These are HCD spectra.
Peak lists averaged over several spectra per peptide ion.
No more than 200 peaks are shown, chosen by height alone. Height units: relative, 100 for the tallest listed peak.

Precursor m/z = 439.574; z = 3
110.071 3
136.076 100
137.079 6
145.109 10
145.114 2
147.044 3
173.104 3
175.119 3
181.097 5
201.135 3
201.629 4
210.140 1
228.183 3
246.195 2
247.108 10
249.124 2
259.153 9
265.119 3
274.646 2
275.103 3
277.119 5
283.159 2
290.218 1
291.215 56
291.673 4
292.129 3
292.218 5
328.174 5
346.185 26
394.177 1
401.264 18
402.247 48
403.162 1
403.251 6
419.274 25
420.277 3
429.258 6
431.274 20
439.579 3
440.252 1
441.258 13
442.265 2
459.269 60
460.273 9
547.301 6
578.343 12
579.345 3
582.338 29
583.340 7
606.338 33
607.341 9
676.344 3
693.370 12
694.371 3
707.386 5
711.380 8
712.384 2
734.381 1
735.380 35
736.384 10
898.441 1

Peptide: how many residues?
It contains 8 residues.

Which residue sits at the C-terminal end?
The residue is lysine (K).

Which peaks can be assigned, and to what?
291.215 y1 +K(itraq4), 419.274 y2 +Q, 210.140 y2^2, 582.338 y3 +Y, 291.673 y3^2, 711.380 y4 +E, 259.153 b1 +(itraq4)-N, 346.185 b2 +S, 459.269 b3 +L, 606.338 b4 +F, 735.380 b5 +E, 898.441 b6 +Y, 401.264 y2-H2O, 402.247 y2-NH3, 201.629 y2-NH3^2, 283.159 y3-NH3^2, 693.370 y4-H2O, 328.174 b2-H2O, 441.258 b3-H2O, 431.274 a3, 578.343 a4, 707.386 a5, 439.579 precursor^3, 249.124 int. FE-CO, 277.119 int. FE, 292.129 int. YQ, 136.076 Imm-Y, 145.109 whole tag, 137.079 Imm-Y isotope, 292.218 y1 isotope, 403.251 y2-NH3 isotope, 420.277 y2 isotope, 442.265 b3-H2O isotope, 460.273 b3 isotope, 579.345 a4 isotope, 583.340 y3 isotope, 607.341 b4 isotope, 694.371 y4-H2O isotope, 712.384 y4 isotope, 736.384 b5 isotope

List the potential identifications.
(itraq4)-NSLFEYQK(itraq4) - 99%

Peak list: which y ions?
y1, y2, y3 and y4.

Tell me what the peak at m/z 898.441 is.
m/z 898.441 is b6: the first 6 residues (NSLFEY), charge 1+.

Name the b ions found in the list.
b1, b2, b3, b4, b5 and b6.